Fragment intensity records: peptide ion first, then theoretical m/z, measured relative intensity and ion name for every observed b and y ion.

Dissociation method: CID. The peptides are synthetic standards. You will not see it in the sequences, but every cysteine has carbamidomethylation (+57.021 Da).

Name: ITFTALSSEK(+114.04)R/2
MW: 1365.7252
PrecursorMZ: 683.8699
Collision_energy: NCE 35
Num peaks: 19
215.1390 20 b(2)
417.2568 240 y(2)
452.7460 40 y(7)^2
463.2551 60 b(4)
503.2698 40 y(8)^2
534.2922 180 b(5)
546.2994 180 y(3)
576.8040 539 y(9)^2
627.3279 210 y(10)^2
633.3315 470 y(4)
647.3763 150 b(6)
720.3635 999 y(5)
734.4083 30 b(7)
833.4476 669 y(6)
904.4847 300 y(7)
950.4829 30 b(9)
1005.5323 190 y(8)
1152.6007 90 y(9)
1192.6208 60 b(10)

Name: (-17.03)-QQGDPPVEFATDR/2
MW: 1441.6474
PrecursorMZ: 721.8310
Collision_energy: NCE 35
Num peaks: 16
240.0979 20 b(2)
391.1936 30 y(3)
412.1463 80 b(4)
462.2307 60 y(4)
509.1991 20 b(5)
516.2615 999 y(9)^2
602.2856 40 y(11)^2
609.2991 100 y(5)
705.3203 110 b(7)
738.3417 140 y(6)
834.3629 50 b(8)
934.4629 30 y(8)
981.4312 40 b(9)
1031.5156 190 y(9)
1052.4684 30 b(10)
1153.5160 10 b(11)

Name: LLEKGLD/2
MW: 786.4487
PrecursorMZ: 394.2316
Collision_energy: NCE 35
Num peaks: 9
134.0448 30 y(1)
227.1754 340 b(2)
327.7129 10 b(6)^2
356.2180 20 b(3)
432.2453 40 y(4)
484.3130 10 b(4)
561.2878 999 y(5)
654.4185 100 b(6)
674.3719 120 y(6)

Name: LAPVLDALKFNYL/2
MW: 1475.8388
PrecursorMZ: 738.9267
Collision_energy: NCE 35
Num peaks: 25
295.1652 60 y(2)
381.2496 30 b(4)
409.2082 20 y(3)
461.2920 50 b(9)^2
494.3337 60 b(5)
534.8262 10 b(10)^2
548.8055 20 y(9)^2
556.2766 90 y(4)
591.8477 100 b(11)^2
598.3397 20 y(10)^2
609.3607 180 b(6)
646.8661 999 y(11)^2
673.3793 609 b(12)^2
680.3978 100 b(7)
682.3846 30 y(12)^2
684.3715 210 y(5)
793.4818 230 b(8)
797.4556 70 y(6)
868.4927 50 y(7)
921.5768 140 b(9)
983.5197 100 y(8)
1068.6451 70 b(10)
1096.6038 60 y(9)
1182.6881 150 b(11)
1292.7249 20 y(11)